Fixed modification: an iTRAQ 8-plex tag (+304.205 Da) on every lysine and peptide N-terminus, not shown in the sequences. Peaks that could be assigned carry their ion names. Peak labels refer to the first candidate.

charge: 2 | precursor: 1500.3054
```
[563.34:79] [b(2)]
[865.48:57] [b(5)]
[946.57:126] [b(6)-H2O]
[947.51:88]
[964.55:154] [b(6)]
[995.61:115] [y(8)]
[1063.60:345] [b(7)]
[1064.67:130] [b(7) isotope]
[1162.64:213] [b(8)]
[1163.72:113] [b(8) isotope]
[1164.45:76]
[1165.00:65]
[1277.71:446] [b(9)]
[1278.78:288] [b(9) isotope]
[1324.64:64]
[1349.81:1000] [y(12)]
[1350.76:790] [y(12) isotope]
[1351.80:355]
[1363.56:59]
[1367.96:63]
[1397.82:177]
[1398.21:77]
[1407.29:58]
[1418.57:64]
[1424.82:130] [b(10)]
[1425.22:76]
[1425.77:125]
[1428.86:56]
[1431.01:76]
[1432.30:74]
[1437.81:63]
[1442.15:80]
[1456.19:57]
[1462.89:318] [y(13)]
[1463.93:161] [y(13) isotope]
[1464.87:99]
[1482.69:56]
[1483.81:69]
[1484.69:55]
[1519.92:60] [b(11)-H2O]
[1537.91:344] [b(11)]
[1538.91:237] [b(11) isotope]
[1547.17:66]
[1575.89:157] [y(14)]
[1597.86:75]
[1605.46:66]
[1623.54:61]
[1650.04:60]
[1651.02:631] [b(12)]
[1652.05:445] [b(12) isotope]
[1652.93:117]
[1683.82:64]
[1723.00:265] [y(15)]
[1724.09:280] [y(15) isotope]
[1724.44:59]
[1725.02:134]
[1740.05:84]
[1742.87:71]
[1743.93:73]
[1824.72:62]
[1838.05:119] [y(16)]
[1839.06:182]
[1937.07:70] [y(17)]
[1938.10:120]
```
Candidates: {"EESQSVVVDFLLPTGVYLNFPVSR": 0.90}
Elemental formula: C131[13C]7H215N32[15N]O41; Calculated mass: 2998.5958 Da; Share of listed intensity explained: 68%; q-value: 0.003; Order taken from the database: E1-E2, S3-S5, P13-V16, Y17-R24

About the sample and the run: Taxon: Mus musculus. Experimental condition: strain: Ht22; material: cells; extract: PI3K p85 immunoprecipitate; mixed channels: astrocyte conditioned media x3, cell-free media x3, blocking-peptide negative control. The digesting enzyme was trypsin. Data were collected with CID fragmentation on Orbitrap Fusion. Fragment masses are of low resolution, good to about 0.5 m/z.